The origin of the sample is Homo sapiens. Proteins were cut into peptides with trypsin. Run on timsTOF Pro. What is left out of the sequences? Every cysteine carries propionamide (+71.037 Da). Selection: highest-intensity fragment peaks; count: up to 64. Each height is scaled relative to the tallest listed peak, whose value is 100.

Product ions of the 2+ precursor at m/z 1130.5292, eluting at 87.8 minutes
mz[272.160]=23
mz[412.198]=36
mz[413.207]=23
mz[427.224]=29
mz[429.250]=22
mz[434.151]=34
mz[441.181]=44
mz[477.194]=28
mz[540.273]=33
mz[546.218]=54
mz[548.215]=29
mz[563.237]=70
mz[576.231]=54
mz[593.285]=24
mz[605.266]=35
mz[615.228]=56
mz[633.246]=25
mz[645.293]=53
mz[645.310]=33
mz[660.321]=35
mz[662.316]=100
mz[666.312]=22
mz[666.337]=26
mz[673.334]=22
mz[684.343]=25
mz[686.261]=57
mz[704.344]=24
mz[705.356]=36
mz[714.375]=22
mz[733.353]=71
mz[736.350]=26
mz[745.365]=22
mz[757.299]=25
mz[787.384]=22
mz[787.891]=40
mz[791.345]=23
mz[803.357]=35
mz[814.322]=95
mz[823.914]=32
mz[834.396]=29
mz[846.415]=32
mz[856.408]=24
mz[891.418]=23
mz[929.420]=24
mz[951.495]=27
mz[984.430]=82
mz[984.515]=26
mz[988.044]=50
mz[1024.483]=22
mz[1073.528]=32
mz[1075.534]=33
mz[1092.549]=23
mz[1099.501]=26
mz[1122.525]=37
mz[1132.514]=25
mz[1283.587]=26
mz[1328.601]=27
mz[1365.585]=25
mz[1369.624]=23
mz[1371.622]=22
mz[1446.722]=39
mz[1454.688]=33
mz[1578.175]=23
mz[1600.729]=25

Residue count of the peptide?
Number of residues: 23.

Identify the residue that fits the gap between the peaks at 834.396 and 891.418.
Observed difference: 57.022. Matching residue: glycine (G). Residue mass: 57.021.

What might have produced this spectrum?
QAFTDVATGSLGQGLGAACGMAY 99%

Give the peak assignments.
441.181 [y4] | 615.228 [y5] | 686.261 [y6] | 757.299 [y7] | 814.322 [y8] | 984.430 [y10] | 1369.624 [y14] | 563.237 [b5] | 662.316 [b6] | 733.353 [b7] | 834.396 [b8] | 891.418 [b9] | 1446.722 [b15] | 546.218 [b5-NH3] | 645.293 [b6-NH3] | 1073.528 [b11-H2O] | 705.356 [a7] | 272.160 [internal VAT] | 434.151 [internal ACGM]

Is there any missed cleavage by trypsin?
None present.

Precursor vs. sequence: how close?
+6.1 ppm, based on a calculated m/z of 1130.5223.

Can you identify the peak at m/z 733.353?
The ion b7 accounts for m/z 733.353: the first 7 residues (QAFTDVA), charge 1+.